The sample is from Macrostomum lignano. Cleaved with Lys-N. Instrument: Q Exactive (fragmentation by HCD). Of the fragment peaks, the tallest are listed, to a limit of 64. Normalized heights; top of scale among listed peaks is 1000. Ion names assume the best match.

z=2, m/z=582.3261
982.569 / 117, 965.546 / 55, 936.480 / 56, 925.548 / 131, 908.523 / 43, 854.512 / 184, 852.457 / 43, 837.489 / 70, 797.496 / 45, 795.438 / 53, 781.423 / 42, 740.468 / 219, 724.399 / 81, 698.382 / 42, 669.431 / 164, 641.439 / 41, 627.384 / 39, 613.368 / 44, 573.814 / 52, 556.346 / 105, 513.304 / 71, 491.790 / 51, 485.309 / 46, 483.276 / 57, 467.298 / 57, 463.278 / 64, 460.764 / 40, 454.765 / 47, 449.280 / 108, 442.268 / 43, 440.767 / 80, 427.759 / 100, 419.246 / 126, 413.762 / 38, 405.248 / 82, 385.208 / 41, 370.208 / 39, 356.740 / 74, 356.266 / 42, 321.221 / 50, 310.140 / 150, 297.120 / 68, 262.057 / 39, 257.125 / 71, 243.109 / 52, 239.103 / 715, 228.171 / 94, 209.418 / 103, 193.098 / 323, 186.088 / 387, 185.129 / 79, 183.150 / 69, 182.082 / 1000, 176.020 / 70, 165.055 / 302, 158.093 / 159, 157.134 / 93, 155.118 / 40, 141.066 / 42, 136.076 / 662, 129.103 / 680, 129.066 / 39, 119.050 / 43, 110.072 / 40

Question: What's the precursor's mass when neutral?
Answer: From (m/z − 1.00728) × 2 we get 1162.638 Da.

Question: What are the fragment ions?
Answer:
182.082 y1
239.103 y2
310.140 y3
936.480 y9
228.171 b2
356.266 b3
485.309 b4
556.346 b5
669.431 b6
740.468 b7
854.512 b8
427.759 b8(2+)
925.548 b9
463.278 b9(2+)
982.569 b10
491.790 b10(2+)
467.298 b4-H2O
837.489 b8-NH3
419.246 b8-NH3(2+)
908.523 b9-NH3
454.765 b9-NH3(2+)
965.546 b10-NH3
483.276 b10-NH3(2+)
641.439 a6
573.814 prec-NH3(2+)
129.066 int AG
157.134 int AL-CO
158.093 int AN-CO
185.129 int AL
186.088 int AN
243.109 int NAG
257.125 int ANA
370.208 int ALAN
385.208 int EALA
442.268 int KEAL
136.076 imm(Y)

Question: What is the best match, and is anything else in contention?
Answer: KVKEALANAGY 99%